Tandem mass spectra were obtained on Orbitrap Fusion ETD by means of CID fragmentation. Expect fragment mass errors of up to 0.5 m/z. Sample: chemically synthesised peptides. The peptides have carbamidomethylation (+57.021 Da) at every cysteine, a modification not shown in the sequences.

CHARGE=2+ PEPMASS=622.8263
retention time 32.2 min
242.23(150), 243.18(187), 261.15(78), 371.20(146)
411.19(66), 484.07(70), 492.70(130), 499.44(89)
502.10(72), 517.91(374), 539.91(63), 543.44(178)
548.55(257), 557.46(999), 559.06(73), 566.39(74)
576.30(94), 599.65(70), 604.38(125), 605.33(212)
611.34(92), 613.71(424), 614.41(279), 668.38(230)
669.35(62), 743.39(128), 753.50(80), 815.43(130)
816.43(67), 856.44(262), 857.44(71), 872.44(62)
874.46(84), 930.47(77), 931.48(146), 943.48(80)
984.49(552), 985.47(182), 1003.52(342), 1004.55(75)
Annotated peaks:
| m/z | ion |
|---|---|
| 261.15 | y2 |
| 874.46 | y7 |
| 1003.52 | y8 |
| 566.39 | y9 2+ |
| 242.23 | b2 |
| 371.20 | b3 |
| 499.44 | b4 |
| 743.39 | b6 |
| 856.44 | b7 |
| 984.49 | b8 |
| 243.18 | y2-H2O |
| 611.34 | b5-NH3 |
| 557.46 | b9 2+ or y9-H2O 2+ |
| 613.71 | p-H2O 2+ |
| 1004.55 | y8 isotope |
Peptide matches:
  LQEKEDLQEL 99%
Formula: C53H89N13O21; Mass error: +6.8 ppm; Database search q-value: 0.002; Observed mass: 1243.638 Da; Cleavage: one end was not made by the enzyme